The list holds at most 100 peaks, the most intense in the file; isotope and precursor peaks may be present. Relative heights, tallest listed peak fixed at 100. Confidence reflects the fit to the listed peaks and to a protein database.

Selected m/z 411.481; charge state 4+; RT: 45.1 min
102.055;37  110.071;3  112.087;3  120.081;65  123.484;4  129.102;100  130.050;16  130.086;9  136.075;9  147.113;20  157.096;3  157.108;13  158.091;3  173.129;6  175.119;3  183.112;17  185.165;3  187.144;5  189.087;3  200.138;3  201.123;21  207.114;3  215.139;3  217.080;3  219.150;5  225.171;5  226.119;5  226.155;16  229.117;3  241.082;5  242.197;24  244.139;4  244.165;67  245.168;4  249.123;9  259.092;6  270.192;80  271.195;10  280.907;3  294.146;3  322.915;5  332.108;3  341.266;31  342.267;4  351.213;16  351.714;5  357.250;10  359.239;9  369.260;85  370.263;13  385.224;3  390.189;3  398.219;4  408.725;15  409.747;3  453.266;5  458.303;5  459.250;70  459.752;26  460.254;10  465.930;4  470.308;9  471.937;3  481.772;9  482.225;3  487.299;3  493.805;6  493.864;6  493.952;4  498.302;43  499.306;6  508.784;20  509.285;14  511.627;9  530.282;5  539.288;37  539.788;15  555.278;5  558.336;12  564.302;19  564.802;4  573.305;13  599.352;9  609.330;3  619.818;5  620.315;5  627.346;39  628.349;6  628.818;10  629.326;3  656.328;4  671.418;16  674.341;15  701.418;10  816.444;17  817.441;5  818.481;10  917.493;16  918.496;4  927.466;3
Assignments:
| m/z | ion |
|---|---|
| 147.113 | y_1 +K |
| 244.165 | y_2 +P |
| 357.250 | y_3 +L |
| 701.418 | y_6 +DKT |
| 351.213 | y_6^2+ |
| 816.444 | y_7 +D |
| 408.725 | y_7^2+ |
| 917.493 | y_8 +T |
| 459.250 | y_8^2+ |
| 508.784 | y_9^2+ +V |
| 573.305 | y_10^2+ +E |
| 270.192 | b_2 +RL |
| 369.260 | b_3 +V |
| 498.302 | b_4 +E |
| 627.346 | b_5 +E |
| 129.102 | y_1-18 |
| 130.086 | y_1-17 |
| 226.155 | y_2-18 |
| 564.302 | y_10-18^2+ |
| 628.818 | y_11-18^2+ |
| 609.330 | b_5-18 |
| 242.197 | a_2 |
| 341.266 | a_3 |
| 470.308 | a_4 |
| 599.352 | a_5 |
| 173.129 | internal VT-28 |
| 183.112 | internal VT-18 |
| 187.144 | internal TL-28 |
| 189.087 | internal TD-28 |
| 201.123 | internal VT |
| 215.139 | internal TL |
| 217.080 | internal TD |
| 229.117 | internal VE |
| 241.082 | internal EE-18 |
| 259.092 | internal EE |
| 332.108 | internal TDD |
| 102.055 | E immonium |
| 112.087 | R-17 immonium |
| 245.168 | y_2 isotope |
| 271.195 | b_2 isotope |
| 342.267 | a_3 isotope |
| 351.714 | y_6^2+ isotope |
| 370.263 | b_3 isotope |
| 459.752 | y_8^2+ isotope |
| 460.254 | y_8^2+ 2nd isotope |
| 499.306 | b_4 isotope |
| 509.285 | y_9^2+ isotope |
| 564.802 | y_10-18^2+ isotope |
| 628.349 | b_5 isotope |
| 817.441 | y_7 isotope |
| 918.496 | y_8 isotope |
Suggested sequence: RLVEEVTDDKTLPK (0.99)
PTMs: none
Calculated monoisotopic mass: 1641.8938 Da
Matched intensity: 72%
Cleavages seen: 10 of 13
Organism: Homo sapiens
Residues whose order the peaks leave open: R1-L2, D9-T11

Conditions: The sample originates from Homo sapiens. The study asks which proteins released by acute myeloid leukemia blasts, either as soluble secreted factors or in extracellular vesicles such as exosomes, might mediate apoptosis resistance as measured by the Anti-Apoptotic Index. This part holds 10 runs in two series (A and B, five each). Sample conditions: clinical group: acute myeloid leukemia; method: Q Exactive LC-MS/MS. The protein sample was treated with trypsin for digestion. Fragmentation | HCD.